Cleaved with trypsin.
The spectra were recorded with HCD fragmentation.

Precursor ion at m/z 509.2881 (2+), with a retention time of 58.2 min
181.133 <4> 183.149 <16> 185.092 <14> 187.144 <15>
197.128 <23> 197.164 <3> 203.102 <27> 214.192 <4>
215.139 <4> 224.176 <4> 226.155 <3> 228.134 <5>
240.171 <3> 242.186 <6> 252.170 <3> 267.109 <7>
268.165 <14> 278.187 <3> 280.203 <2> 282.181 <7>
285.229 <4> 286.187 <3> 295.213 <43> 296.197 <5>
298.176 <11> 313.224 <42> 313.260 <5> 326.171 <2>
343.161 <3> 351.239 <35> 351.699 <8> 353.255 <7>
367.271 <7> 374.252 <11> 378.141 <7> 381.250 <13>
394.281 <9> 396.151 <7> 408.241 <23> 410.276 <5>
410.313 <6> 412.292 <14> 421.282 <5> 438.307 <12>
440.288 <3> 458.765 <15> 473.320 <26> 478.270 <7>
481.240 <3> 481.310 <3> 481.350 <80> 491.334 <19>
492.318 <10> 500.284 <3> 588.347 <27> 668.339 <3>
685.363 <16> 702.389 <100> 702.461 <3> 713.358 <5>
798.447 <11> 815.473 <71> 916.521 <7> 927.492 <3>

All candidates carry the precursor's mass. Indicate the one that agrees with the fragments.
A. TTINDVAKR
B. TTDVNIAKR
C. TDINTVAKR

Candidate A. The counts of b and y ions that match are 10 for A, 6 for B and 4 for C.

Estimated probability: 99%
Assignments:
702.389 y6
815.473 y7
203.102 b2
588.347 y5
473.320 y4
408.241 y7²⁺
197.128 internal TI-H2O
685.363 y6-NH3
458.765 y8²⁺
187.144 internal TI-CO
185.092 b2-H2O
798.447 y7-NH3
298.176 b3-H2O
374.252 y3
351.699 y6²⁺
916.521 y8
228.134 internal IN
215.139 internal TI
500.284 precursor-H2O²⁺
343.161 internal IND
286.187 y2-NH3